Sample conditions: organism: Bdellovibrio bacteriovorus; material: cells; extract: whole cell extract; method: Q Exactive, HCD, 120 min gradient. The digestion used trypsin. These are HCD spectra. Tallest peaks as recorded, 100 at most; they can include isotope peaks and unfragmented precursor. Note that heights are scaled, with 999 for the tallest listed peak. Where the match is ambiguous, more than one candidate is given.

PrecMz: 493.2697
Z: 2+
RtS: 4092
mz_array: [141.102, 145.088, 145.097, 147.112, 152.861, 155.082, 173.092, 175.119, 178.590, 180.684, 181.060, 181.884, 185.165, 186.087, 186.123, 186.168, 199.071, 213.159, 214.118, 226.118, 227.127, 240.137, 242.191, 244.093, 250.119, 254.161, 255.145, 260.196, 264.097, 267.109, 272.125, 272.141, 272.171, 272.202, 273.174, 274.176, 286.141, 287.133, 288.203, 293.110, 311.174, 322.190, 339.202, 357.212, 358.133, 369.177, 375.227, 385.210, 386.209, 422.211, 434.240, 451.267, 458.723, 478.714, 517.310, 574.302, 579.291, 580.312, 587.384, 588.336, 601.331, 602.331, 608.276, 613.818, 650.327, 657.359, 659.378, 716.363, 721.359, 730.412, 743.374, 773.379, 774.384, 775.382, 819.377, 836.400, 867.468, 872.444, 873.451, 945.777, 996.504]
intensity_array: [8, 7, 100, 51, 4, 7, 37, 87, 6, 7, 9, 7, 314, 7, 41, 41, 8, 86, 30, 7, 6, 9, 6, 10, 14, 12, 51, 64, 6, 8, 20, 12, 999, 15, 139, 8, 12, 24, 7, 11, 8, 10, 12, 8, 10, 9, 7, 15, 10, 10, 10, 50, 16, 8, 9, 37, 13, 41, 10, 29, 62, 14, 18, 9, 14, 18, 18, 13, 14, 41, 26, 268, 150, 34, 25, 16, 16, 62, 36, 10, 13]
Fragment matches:
175.119 → y1 +R
272.171 → y2 +P
601.331 → y5 +LTD
716.363 → y6 +D
773.379 → y7 +G
872.444 → y8 +V
213.159 → b2 +IV
385.210 → b4 +GD
254.161 → y2-H2O
255.145 → y2-NH3
185.165 → a2
242.191 → a3
357.212 → a4
272.125 → int(VGD)
286.141 → int(GDL)
186.168 → a2 iso1
273.174 → y2 iso1
274.176 → y2 iso2
602.331 → y5 iso1
774.384 → y7 iso1
775.382 → y7 iso2
873.451 → y8 iso1
Likeliest peptide: IVGDLTDPR
Match confidence: 0.99
Theoretical neutral mass: 984.5240 Da | Share of listed intensity explained: 70% | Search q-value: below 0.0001 | Source protein: PilZ domain-containing protein (Bd0378, Q6MQT2) | Residues: 247-255 | Organism: Bdellovibrio bacteriovorus | Measured neutral mass: 984.525 Da
Apparently also in the isolation window: TANVVEHAAAAADLK, charge 3, m/z 494.26; its peaks: y1 147.112, b2 173.092, y2 260.196, b3 287.133, y6 588.336, y8 730.412, y9 867.468